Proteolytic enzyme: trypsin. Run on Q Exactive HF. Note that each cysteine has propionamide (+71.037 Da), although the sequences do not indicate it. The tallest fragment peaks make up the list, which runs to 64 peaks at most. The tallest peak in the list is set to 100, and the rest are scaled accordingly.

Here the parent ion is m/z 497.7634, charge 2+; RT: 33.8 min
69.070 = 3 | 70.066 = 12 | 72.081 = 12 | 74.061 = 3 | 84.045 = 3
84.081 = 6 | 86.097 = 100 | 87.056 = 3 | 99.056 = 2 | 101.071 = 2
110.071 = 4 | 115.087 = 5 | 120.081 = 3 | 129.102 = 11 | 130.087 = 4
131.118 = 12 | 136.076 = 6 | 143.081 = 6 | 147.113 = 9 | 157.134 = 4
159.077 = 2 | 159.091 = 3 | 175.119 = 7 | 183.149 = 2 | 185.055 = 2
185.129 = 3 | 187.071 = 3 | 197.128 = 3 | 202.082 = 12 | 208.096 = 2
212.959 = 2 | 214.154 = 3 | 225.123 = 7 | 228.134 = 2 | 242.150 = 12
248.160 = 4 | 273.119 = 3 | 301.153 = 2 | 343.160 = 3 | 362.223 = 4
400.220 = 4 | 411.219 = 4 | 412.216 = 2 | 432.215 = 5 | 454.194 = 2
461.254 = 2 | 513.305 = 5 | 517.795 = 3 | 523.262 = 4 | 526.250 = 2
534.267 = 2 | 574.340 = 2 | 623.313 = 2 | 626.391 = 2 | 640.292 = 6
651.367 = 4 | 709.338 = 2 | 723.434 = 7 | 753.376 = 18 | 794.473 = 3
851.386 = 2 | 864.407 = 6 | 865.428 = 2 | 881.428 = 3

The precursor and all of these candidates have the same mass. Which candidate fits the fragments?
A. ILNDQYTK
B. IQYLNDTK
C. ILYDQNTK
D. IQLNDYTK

Candidate D: IQLNDYTK.

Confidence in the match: 0.99
Peaks accounted for: imm T (74.061), imm Q-NH3 (84.045), imm K-NH3 (84.081), imm L/I (86.097), imm N (87.056), imm Q (101.071), y1-H2O+ (129.102), y1-NH3+ (130.087), imm Y (136.076), y1+ (147.113), a2+ (214.154), b2-NH3+ (225.123), LN internal (228.134), b2+ (242.150), y2+ (248.160), LND internal (343.160), y3+ (411.219), y7-H2O++ (432.215), y4+ (526.250), y5+ (640.292), y6+ (753.376), y7-NH3+ (864.407), y7+ (881.428)